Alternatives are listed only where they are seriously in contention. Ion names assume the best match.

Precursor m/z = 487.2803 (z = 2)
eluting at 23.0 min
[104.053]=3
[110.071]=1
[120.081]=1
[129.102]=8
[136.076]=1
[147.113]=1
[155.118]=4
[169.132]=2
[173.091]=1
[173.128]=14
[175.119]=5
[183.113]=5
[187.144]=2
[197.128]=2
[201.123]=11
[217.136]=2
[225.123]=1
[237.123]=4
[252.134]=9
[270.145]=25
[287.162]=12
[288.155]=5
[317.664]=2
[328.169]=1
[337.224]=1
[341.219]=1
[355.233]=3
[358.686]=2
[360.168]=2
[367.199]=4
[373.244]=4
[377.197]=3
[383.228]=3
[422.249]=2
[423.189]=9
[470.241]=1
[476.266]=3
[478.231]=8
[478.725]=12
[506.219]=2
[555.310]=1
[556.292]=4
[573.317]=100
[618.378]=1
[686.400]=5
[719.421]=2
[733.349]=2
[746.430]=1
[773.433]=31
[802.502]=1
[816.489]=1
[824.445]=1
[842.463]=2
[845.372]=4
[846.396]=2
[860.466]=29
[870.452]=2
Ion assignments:
y1+	175.119
y3+	377.197
y4+	476.266
y5+	573.317
y5++	287.162
y6+	686.400
y7+	773.433
y8+	860.466
b2+	201.123
b3+	288.155
y3-NH3+	360.168
y5-NH3+	556.292
y8-H2O+	842.463
b2-H2O+	183.113
b3-H2O+	270.145
b4-H2O+	383.228
a2+	173.128
internal-PV-CO	169.132
internal-PV	197.128
internal-PVM	328.169
imm M	104.053
Call: ISSIPVMAR
Est. probability: 0.99
Could also be: none in contention
Molecular formula: C42H76N12O12S | Mass error: +3.5 ppm | Matched intensity: 71% | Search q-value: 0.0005 | Protein: indole-3-glycerol-phosphate synthase (Amuc_0552, B2UP20) | Position in protein: 108-116 | Protein's organism: Akkermansia muciniphila | Neutral mass: 972.546 Da | Residues whose order the peaks leave open: M7-A8

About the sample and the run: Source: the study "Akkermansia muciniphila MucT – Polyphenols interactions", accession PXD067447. Origin (species): Akkermansia muciniphila ATCC BAA-835. The sample: strain: MucT (ATCC BAA-835); material: cells; medium: basal medium; treatment: vehicle control; time: 21 h. Enzyme used for proteolysis: trypsin. Recorded with HCD fragmentation (instrument: Orbitrap Exploris 480).